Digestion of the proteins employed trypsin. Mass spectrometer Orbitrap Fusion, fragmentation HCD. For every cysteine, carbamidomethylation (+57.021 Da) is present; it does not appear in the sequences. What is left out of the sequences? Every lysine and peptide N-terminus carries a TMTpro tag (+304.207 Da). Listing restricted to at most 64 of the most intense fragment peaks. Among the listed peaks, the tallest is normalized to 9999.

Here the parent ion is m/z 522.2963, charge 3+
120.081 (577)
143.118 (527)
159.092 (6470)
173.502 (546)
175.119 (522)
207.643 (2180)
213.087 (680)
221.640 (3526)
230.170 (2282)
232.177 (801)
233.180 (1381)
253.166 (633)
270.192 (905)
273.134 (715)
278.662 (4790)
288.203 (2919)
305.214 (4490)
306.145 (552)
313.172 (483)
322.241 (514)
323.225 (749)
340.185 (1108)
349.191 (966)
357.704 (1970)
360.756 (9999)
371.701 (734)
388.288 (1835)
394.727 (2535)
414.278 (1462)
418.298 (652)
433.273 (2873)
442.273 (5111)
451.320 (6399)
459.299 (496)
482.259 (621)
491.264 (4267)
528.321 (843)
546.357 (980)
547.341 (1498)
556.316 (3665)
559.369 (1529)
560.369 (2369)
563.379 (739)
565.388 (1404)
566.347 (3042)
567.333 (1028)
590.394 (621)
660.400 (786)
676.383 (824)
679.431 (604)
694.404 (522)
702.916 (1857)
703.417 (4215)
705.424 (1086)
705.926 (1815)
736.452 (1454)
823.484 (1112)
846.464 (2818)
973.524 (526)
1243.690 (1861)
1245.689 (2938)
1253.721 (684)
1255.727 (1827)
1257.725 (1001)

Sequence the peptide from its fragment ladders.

Precursor neutral mass is 1563.867 Da (m/z 522.2963, charge state 3+).

Start at 19.018 (water plus a proton) and follow the y series from the C-terminus:
y1 451.320: +432.302 = K(+304.21)
y2 566.347: +115.027 = D
y3 679.431: +113.084 = L/I
y4 736.452: +57.021 = G
y5 823.484: +87.032 = S
Going from the last y ion to the whole peptide (MH+): 741.39 = a gap (residues unknown)

We read the b series from the N-terminus, starting from a proton (1.007):
b1 442.273: +441.266 = H with the terminal +304.21
b2 556.316: +114.043 = N

From b 556.316, y 823.484 and the neutral mass: 186.08 = W

The matching sequence is HNWSGLDK, which has a calculated mass of 1563.865 Da. Note that the steps do not separate L from I.

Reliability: 99%
Identified fragments:
451.32,y1
566.35,y2
679.43,y3
736.45,y4
823.48,y5
442.27,b1
221.64,b1++
556.32,b2
278.66,b2++
371.70,b3++
491.26,b6-H2O++
414.28,a1
528.32,a2
159.09,imm W
305.21,tag ion